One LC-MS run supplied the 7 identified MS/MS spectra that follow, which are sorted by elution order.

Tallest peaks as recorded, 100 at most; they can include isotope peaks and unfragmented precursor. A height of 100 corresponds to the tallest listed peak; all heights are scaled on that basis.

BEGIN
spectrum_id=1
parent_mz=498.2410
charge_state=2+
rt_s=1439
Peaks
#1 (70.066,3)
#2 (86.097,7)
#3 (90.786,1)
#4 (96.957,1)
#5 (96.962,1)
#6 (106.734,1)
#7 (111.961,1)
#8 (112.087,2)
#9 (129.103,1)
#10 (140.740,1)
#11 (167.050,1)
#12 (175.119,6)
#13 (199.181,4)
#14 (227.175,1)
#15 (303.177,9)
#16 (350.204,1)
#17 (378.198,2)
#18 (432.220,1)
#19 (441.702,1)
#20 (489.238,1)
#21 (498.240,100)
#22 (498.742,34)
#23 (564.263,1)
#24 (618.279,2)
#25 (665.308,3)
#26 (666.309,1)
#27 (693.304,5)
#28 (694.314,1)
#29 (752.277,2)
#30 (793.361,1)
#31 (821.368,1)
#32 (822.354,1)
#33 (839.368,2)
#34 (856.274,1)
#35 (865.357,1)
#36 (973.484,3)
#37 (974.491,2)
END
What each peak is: [(498.240, "prec++"), (498.742, "prec++ M+1"), (303.177, "y2+"), (86.097, "immonium L/I"), (175.119, "y1+"), (693.304, "b6+"), (199.181, "a2+"), (665.308, "a6+"), (618.279, "y5+"), (752.277, "y6-NH3+"), (112.087, "immonium R-NH3"), (378.198, "b3+"), (821.368, "b7+"), (564.263, "b5+"), (489.238, "prec-H2O++"), (227.175, "b2+"), (865.357, "y7-NH3+"), (441.702, "y7++"), (350.204, "a3+"), (666.309, "a6+ M+1"), (432.220, "y3+")]
Best match: LLEGEEQR with a sodium ion in place of a proton (+21.982 Da); the site is not settled
Confidence in the match: 90%

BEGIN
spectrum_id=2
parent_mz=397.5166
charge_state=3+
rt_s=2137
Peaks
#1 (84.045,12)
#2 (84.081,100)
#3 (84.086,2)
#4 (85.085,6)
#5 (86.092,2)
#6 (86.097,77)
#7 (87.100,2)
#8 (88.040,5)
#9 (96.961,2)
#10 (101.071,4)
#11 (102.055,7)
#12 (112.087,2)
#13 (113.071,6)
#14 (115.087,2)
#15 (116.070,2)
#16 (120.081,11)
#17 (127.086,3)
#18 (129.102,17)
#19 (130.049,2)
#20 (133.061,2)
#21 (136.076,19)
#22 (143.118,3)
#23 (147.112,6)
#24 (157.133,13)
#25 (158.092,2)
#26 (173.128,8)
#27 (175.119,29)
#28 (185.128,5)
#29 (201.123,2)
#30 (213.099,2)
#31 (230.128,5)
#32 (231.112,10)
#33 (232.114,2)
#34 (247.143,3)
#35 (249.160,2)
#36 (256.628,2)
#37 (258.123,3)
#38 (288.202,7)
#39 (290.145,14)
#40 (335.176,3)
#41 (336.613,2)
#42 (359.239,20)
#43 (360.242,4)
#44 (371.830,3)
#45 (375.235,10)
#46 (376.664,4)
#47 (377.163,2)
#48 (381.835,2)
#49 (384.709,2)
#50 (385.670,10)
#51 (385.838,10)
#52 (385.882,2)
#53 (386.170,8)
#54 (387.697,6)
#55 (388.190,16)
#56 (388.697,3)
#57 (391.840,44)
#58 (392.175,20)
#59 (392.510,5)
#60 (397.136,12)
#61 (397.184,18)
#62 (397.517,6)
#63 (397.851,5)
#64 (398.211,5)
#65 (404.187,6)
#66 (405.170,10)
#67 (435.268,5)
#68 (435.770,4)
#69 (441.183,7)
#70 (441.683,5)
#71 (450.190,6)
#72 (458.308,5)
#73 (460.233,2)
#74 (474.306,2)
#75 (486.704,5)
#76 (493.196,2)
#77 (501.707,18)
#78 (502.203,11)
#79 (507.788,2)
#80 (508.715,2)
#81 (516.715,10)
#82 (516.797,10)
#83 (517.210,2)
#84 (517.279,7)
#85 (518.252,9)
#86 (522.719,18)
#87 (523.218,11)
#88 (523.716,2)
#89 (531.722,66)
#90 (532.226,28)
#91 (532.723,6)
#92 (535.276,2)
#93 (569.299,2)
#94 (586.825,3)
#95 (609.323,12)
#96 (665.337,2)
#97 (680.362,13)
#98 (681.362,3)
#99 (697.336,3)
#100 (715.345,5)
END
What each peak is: [(84.081, "immonium K-NH3"), (86.097, "immonium L/I"), (531.722, "y8++"), (391.840, "prec-NH3+++"), (175.119, "y1+"), (532.226, "y8++ M+1"), (392.175, "prec-NH3+++ M+1"), (136.076, "immonium Y"), (522.719, "y8-H2O++"), (84.045, "immonium E-H2O"), (523.218, "y8-H2O++ M+1"), (375.235, "y3+"), (385.670, "y6++"), (386.170, "y6++ M+1"), (102.055, "immonium E"), (441.183, "y7-H2O++"), (288.202, "y2+"), (397.517, "prec+++"), (532.723, "y8++ M+2"), (450.190, "y7++"), (85.085, "immonium K-NH3 M+1"), (441.683, "y7-H2O++ M+1"), (397.851, "prec+++ M+1"), (392.510, "prec-NH3+++ M+2"), (376.664, "y6-H2O++"), (158.092, "y1-NH3+"), (377.163, "y6-H2O++ M+1"), (508.715, "b8++"), (87.100, "immonium L/I M+1"), (523.716, "y8-H2O++ M+2"), (474.306, "y4+"), (112.087, "immonium R-NH3")]
Best match: KYEEEVSLR + a calcium ion in place of two protons (+37.947 Da) (site open)
Confidence in the match: 90%

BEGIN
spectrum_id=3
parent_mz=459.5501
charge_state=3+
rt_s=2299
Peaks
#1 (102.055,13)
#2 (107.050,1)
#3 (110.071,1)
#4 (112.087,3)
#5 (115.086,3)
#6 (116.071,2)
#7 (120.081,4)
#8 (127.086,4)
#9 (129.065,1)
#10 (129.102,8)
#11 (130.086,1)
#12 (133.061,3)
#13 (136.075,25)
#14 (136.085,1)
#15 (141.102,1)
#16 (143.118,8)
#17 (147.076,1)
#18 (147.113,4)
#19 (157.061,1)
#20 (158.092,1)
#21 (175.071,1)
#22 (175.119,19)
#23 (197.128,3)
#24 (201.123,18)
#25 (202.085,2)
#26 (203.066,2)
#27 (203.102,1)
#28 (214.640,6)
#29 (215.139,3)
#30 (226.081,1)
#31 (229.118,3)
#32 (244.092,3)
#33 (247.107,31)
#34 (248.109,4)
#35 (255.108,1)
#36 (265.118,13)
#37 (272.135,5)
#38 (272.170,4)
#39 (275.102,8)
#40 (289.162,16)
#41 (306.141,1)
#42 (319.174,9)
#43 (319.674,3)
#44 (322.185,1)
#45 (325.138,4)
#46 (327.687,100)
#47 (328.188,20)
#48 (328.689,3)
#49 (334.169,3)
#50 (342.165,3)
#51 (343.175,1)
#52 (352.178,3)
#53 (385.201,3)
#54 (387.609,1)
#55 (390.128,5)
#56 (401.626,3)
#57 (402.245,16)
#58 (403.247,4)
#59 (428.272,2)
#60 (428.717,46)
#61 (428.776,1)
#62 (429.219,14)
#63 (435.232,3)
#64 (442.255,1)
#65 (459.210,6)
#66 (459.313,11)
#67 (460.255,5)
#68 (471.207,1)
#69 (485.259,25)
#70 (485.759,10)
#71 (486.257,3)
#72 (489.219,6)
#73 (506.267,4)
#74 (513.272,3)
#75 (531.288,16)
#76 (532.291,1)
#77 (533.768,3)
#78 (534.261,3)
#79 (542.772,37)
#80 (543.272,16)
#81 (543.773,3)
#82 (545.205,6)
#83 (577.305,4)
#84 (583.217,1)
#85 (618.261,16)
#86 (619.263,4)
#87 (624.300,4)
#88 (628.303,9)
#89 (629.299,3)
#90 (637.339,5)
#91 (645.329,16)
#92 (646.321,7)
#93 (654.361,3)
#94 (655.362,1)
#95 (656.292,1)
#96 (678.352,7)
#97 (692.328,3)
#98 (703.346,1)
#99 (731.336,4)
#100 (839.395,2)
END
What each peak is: [(327.687, "y5++"), (428.717, "y7++"), (542.772, "y9++"), (136.075, "immonium Y"), (485.259, "y8++"), (328.188, "y5++ M+1"), (175.119, "y1+"), (201.123, "internal-IS"), (543.272, "y9++ M+1"), (429.219, "y7++ M+1"), (102.055, "a1+"), (265.118, "a2+"), (485.759, "y8++ M+1"), (319.174, "y5-NH3++"), (275.102, "b2-H2O+"), (214.640, "y3++"), (390.128, "b3-H2O+"), (637.339, "y5-NH3+"), (272.170, "y2+"), (624.300, "y10++"), (486.257, "y8++ M+2"), (229.118, "internal-DI"), (534.261, "y9-NH3++"), (112.087, "immonium R-NH3"), (543.773, "y9++ M+2"), (654.361, "y5+"), (533.768, "y9-H2O++"), (328.689, "y5++ M+2"), (385.201, "y6++"), (319.674, "y5-NH3++ M+1"), (839.395, "y7-NH3+"), (203.066, "internal-SD"), (428.272, "y3+"), (655.362, "y5+ M+1"), (158.092, "y1-NH3+"), (175.071, "internal-SD-CO")]
Best match: Q[Deamidated]YDISDPQ[Deamidated]RPR
Confidence in the match: 98%
Chemical formula: C58H89N17O22; Bond coverage: 9 of 10; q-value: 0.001; From protein: Methanethiol oxidase (SELENBP1, Q13228); Residues the ladder does not order: P7-Q8

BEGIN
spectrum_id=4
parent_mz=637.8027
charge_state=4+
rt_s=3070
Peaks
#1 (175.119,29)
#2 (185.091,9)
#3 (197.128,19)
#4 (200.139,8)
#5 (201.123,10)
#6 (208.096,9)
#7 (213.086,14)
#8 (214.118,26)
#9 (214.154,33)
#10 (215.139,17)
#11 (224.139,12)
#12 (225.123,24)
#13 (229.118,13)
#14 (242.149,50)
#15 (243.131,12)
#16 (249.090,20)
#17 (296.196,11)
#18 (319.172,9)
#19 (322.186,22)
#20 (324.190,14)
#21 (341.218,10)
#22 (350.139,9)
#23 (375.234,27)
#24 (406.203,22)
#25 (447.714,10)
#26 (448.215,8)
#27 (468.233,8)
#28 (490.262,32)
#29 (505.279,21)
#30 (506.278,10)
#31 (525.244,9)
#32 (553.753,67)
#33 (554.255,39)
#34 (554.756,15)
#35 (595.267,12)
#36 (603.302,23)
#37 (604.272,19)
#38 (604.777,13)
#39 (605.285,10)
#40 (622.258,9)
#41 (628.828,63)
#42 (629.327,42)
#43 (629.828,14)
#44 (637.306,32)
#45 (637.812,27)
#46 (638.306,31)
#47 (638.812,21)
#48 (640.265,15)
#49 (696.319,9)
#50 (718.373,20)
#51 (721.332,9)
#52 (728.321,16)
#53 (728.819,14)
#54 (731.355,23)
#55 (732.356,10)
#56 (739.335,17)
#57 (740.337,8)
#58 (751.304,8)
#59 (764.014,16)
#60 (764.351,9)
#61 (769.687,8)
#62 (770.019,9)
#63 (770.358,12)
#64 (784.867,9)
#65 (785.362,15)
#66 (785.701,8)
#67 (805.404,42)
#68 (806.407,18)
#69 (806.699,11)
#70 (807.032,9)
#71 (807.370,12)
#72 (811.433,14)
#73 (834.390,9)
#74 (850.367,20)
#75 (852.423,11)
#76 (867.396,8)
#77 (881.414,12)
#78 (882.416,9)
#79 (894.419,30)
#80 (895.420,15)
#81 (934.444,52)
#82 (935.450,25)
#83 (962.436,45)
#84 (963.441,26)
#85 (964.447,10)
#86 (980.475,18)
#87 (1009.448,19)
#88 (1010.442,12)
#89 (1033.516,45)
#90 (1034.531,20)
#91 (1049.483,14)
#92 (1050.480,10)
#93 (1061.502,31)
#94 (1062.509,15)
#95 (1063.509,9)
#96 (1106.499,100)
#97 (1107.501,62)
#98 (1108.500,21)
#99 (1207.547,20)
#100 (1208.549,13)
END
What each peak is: [(1106.499, "y8+"), (553.753, "y8++"), (1107.501, "y8+ M+1"), (242.149, "b2+"), (554.255, "y8++ M+1"), (214.154, "a2+"), (894.419, "y6+"), (175.119, "y1+"), (225.123, "b2-NH3+"), (603.302, "y4+"), (731.355, "y5+"), (322.186, "y2+"), (1108.500, "y8+ M+2"), (1207.547, "y9+"), (604.272, "y9++"), (1009.448, "y7+"), (980.475, "b9+"), (728.321, "y11++"), (554.756, "y8++ M+2"), (785.362, "y12++ M+1"), (895.420, "y6+ M+1"), (728.819, "y11++ M+1"), (604.777, "y9++ M+1"), (1208.549, "y9+ M+1"), (1010.442, "y7+ M+1"), (770.358, "y19+++ M+2"), (881.414, "b8+"), (224.139, "b2-H2O+"), (595.267, "y9-H2O++"), (447.714, "y6++"), (732.356, "y5+ M+1"), (341.218, "internal-QVL"), (770.019, "y19+++ M+1"), (696.319, "y11-CH4SO++"), (882.416, "b8+ M+1"), (834.390, "y13++"), (784.867, "y12++"), (350.139, "internal-TM[Oxidation]T"), (448.215, "y6++ M+1"), (769.687, "y19+++")]
Best match: IQEASHSQVLTM[Oxidation]TPDYQSH[Carbamidomethyl]FR
Confidence in the match: 90%
Chemical formula: C109H166N32O37S; Bond coverage: 12 of 20; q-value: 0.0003; From protein: Keratin, type I cuticular Ha2 (KRT32, Q14532); Residues the ladder does not order: I1-Q2, E3-Q8, T11-M12, S18-H19

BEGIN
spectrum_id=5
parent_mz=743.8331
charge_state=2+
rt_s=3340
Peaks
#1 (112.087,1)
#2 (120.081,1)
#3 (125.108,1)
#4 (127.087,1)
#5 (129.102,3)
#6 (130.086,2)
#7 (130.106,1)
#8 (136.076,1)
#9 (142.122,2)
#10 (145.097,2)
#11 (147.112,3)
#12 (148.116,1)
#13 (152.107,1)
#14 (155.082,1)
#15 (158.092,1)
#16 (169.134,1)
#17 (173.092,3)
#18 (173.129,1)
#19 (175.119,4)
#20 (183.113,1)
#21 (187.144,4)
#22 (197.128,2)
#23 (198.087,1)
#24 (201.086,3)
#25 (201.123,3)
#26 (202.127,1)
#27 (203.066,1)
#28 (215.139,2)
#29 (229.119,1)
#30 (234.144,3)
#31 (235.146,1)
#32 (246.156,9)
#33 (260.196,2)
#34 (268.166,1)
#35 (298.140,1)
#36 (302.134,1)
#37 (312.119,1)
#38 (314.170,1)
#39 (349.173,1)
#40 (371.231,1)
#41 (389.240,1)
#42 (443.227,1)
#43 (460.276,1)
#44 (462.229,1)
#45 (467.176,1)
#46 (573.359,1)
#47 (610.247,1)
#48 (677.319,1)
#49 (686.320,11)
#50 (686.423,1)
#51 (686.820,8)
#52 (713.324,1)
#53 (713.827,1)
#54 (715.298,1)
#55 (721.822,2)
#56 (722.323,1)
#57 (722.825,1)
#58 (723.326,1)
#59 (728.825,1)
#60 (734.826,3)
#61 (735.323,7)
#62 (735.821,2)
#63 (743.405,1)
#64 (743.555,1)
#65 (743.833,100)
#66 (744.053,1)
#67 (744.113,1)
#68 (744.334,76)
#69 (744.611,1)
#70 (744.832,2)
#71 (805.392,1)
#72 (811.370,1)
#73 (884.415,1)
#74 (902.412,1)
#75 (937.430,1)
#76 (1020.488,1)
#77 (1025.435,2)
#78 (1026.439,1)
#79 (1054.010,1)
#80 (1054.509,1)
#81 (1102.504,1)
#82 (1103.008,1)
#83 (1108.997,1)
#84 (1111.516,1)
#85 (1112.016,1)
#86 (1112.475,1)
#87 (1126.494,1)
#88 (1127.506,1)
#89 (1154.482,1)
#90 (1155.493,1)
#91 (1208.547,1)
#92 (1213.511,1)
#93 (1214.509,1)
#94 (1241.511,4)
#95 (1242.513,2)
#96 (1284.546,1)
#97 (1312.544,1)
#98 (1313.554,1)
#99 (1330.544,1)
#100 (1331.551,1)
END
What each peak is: [(743.833, "prec++"), (744.334, "prec++ M+1"), (686.320, "y12++"), (246.156, "y2+"), (686.820, "y12++ M+1"), (735.323, "prec-NH3++"), (1241.511, "b11+"), (175.119, "y1+"), (187.144, "internal-TL-CO"), (201.123, "internal-SL"), (173.092, "internal-EA-CO"), (734.826, "prec-H2O++"), (201.086, "internal-EA"), (1242.513, "b11+ M+1"), (215.139, "internal-TL"), (744.832, "prec++ M+2"), (197.128, "internal-TL-H2O"), (735.821, "prec-NH3++ M+1"), (1025.435, "b9+"), (462.229, "y4+"), (467.176, "b4+"), (1213.511, "a11+"), (1020.488, "y9+"), (158.092, "y1-NH3+"), (1284.546, "a12+"), (1214.509, "a11+ M+1"), (298.140, "b3-H2O+"), (1026.439, "b9+ M+1"), (202.127, "internal-SL M+1"), (677.319, "y12-H2O++"), (183.113, "internal-SL-H2O"), (1112.475, "b10+"), (1154.482, "y10-NH3+"), (1312.544, "b12+"), (173.129, "internal-SL-CO"), (112.087, "immonium R-NH3"), (1155.493, "y10-NH3+ M+1"), (805.392, "y7+"), (203.066, "b2+")]
Best match: DSLENTLTESEAR with a sodium ion in place of a proton (+21.982 Da); the site is not settled
Confidence in the match: 90%

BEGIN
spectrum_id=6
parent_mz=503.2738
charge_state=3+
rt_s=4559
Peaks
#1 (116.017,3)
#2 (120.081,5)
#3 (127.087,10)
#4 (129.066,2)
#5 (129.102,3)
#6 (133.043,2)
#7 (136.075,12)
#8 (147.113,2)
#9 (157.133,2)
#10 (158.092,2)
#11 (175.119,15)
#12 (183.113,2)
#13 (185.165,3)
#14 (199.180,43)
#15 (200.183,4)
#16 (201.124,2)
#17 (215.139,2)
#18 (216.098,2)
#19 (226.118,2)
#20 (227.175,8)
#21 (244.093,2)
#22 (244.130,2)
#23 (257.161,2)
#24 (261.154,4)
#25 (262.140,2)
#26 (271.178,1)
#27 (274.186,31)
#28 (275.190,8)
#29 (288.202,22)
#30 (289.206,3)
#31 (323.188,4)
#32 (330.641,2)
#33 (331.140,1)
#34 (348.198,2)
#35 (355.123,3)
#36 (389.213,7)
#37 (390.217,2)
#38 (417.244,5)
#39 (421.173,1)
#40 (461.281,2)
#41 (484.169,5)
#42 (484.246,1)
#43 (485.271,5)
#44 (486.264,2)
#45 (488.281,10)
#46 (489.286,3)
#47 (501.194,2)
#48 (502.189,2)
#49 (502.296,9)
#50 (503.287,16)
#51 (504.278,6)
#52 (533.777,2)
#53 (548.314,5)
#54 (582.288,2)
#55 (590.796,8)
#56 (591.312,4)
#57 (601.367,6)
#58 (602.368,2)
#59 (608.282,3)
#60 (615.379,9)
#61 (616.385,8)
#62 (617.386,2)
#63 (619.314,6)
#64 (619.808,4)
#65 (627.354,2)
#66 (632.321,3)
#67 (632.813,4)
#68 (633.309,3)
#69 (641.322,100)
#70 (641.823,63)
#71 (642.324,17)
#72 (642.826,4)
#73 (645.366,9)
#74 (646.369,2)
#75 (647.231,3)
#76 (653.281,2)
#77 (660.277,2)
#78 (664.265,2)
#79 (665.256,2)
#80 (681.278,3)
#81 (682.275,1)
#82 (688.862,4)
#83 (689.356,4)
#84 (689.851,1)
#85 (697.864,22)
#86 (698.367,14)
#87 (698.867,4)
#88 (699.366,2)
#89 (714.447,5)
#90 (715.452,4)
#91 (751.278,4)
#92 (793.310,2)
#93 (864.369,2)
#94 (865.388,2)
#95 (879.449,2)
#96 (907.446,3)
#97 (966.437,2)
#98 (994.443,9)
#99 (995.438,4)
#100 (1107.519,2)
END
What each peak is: [(641.322, "y11++"), (641.823, "y11++ M+1"), (199.180, "a2+"), (288.202, "y2+"), (697.864, "y12++"), (642.324, "y11++ M+2"), (175.119, "y1+"), (698.367, "y12++ M+1"), (488.281, "y4+"), (590.796, "y10++"), (227.175, "b2+"), (601.367, "y5+"), (417.244, "y3+"), (632.813, "y11-NH3++"), (642.826, "y11++ M+3"), (698.867, "y12++ M+2"), (200.183, "a2+ M+1"), (688.862, "y12-H2O++"), (289.206, "y2+ M+1"), (907.446, "b8+"), (633.309, "y11-NH3++ M+1"), (489.286, "y4+ M+1"), (632.321, "y11-H2O++"), (533.777, "y9++"), (158.092, "y1-NH3+"), (879.449, "a8+"), (215.139, "internal-IT"), (216.098, "internal-TN"), (582.288, "y10-NH3++"), (699.366, "y12++ M+3"), (602.368, "y5+ M+1"), (484.246, "y8++"), (271.178, "y2-NH3+")]
Best match: LITNVESQLAEIR with a sodium ion in place of a proton (+21.982 Da) (unlocalised)
Confidence in the match: 90%

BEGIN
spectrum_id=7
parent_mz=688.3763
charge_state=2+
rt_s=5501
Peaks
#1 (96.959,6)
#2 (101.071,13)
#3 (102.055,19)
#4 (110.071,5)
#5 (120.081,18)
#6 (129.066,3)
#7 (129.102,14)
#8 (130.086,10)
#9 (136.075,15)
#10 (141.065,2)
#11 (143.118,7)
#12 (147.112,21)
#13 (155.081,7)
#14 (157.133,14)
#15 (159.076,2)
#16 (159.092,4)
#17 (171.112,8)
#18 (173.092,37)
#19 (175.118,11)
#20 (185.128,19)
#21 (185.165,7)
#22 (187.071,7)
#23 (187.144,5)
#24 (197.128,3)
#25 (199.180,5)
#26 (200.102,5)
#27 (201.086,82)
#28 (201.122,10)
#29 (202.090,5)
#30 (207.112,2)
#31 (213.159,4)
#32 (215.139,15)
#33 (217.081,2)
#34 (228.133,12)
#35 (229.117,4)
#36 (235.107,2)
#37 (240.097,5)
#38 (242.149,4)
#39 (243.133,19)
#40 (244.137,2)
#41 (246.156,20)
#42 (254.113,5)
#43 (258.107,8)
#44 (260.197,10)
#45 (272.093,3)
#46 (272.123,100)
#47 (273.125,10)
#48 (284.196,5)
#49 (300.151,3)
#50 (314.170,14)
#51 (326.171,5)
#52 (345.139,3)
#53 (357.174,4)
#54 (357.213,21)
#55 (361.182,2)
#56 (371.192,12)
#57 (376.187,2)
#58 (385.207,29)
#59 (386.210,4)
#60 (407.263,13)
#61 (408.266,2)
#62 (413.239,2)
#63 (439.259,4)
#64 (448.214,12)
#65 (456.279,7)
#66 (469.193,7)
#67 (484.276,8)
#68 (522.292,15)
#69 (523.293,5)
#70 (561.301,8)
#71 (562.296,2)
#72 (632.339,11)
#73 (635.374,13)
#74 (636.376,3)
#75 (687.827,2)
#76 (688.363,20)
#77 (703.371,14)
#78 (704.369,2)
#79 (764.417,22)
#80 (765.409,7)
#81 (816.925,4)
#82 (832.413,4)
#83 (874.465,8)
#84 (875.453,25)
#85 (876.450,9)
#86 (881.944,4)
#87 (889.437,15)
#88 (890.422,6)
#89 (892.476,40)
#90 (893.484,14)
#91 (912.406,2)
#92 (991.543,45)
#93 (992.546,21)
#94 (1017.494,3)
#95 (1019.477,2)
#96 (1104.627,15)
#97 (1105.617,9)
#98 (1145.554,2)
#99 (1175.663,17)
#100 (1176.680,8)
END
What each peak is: [(272.123, "b3+"), (201.086, "b2+"), (991.543, "y8+"), (892.476, "y7+"), (173.092, "a2+"), (385.207, "b4+"), (875.453, "y7-NH3+"), (764.417, "y6+"), (147.112, "y1+"), (992.546, "y8+ M+1"), (357.213, "a4+"), (185.128, "internal-AL"), (243.133, "internal-EI"), (102.055, "immonium E"), (120.081, "immonium F"), (1175.663, "y10+"), (522.292, "y4+"), (215.139, "internal-EI-CO"), (1104.627, "y9+"), (129.102, "y1-H2O+"), (157.133, "internal-AL-CO"), (314.170, "internal-EAL"), (893.484, "y7+ M+1"), (101.071, "immonium Q"), (635.374, "y5+"), (407.263, "y3+"), (371.192, "internal-QEI"), (228.133, "internal-VQ"), (273.125, "b3+ M+1"), (260.197, "y2+"), (130.086, "y1-NH3+"), (201.122, "internal-ID-CO"), (876.450, "y7-NH3+ M+1"), (874.465, "y7-H2O+"), (258.107, "internal-QE"), (484.276, "b5+"), (456.279, "a5+"), (185.165, "internal-LV-CO"), (284.196, "internal-ALV"), (202.090, "b2+ M+1"), (523.293, "y4+ M+1"), (240.097, "internal-QE-H2O"), (254.113, "b3-H2O+"), (386.210, "b4+ M+1"), (213.159, "internal-LV"), (229.117, "internal-ID"), (357.174, "internal-VQE"), (636.376, "y5+ M+1"), (244.137, "internal-EI M+1"), (413.239, "internal-EALV"), (376.187, "internal-IDF"), (408.266, "y3+ M+1")]
Best match: AEALVQEIDFLK
Confidence in the match: 99%
Chemical formula: C63H102N14O20; Bond coverage: 10 of 11; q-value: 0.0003; From protein: Keratin, type II cuticular Hb2 (KRT82, Q9NSB4); Residues the ladder does not order: A1-E2

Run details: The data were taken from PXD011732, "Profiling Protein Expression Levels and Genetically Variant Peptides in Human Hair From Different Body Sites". Species sampled: Homo sapiens. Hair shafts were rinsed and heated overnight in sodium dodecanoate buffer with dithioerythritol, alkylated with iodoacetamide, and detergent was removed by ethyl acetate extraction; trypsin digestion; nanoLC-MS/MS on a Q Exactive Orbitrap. Proteins were subjected to digestion with trypsin. Tandem mass spectra were obtained on Q Exactive by means of HCD fragmentation.